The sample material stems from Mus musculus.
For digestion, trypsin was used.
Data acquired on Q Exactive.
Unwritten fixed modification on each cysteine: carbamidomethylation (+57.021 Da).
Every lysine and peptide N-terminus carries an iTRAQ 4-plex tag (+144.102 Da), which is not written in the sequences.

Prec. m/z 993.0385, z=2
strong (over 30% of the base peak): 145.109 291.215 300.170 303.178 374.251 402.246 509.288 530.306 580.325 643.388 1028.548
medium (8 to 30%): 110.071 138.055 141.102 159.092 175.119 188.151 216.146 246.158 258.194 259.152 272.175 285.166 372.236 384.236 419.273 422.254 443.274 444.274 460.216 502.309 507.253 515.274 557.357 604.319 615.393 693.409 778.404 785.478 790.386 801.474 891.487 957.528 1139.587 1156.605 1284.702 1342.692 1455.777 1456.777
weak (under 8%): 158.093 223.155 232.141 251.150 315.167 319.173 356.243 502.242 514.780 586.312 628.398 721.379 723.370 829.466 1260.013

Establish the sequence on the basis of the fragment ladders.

Taking the precursor at m/z 993.0385 with its charge of 2+, we get a neutral mass of 1984.062 Da.

Start at 19.018 (water plus a proton) and follow the y series from the C-terminus:
y1 175.119: +156.101 = R
y3 319.173: +144.054 = maybe G + S; order not shown
y5 507.253: +188.080 = maybe G + M, or S + T; order not shown
y7 721.379: +214.126 = maybe L/I + T; order not shown
y8 778.404: +57.025 = G
y9 891.487: +113.083 = L/I
y10 1028.548: +137.061 = H
y11 1156.605: +128.057 = Q
y12 1342.692: +186.087 = W
y13 1455.777: +113.085 = L/I
MH+ minus the last y ion: 529.29 = an open gap

b series from the N-terminal end, starting value H+ (1.007):
b1 216.146: +215.139 = A with the terminal +144.10
b2 303.178: +87.032 = S
b3 402.246: +99.068 = V
b4 530.306: +128.060 = Q
b5 643.388: +113.082 = L/I
b6 829.466: +186.078 = W
b7 957.528: +128.062 = Q

Together the steps give ASVQLWQHLG(214.126 Da)(188.080 Da)(144.054 Da)R, with each open stretch written as its mass. L = Leu or Ile.

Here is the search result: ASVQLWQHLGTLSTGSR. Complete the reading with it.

214.126: TL, 214.132 by calculation
188.080: ST, 188.080 by calculation
144.054: GS, 144.053 by calculation
The peptide's calculated mass is 1984.061 Da.

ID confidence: 99%
Ions assigned: 175.12: y1, 319.17: y3, 507.25: y5, 721.38: y7, 778.40: y8, 891.49: y9, 1028.55: y10, 514.78: y10^2+, 1156.61: y11, 1342.69: y12, 1455.78: y13, 216.15: b1, 303.18: b2, 402.25: b3, 530.31: b4, 643.39: b5, 829.47: b6, 957.53: b7, 158.09: y1-NH3, 1139.59: y11-NH3, 285.17: b2-H2O, 384.24: b3-H2O, 188.15: a1, 374.25: a3, 502.31: a4, 615.39: a5, 801.47: a6, 223.16: internal HL-CO, 251.15: internal HL, 272.18: internal LW-CO, 300.17: internal LW, 315.17: internal SVQ, 110.07: immonium H, 159.09: immonium W, 145.11: cleaved tag, 1456.78: y13 iso1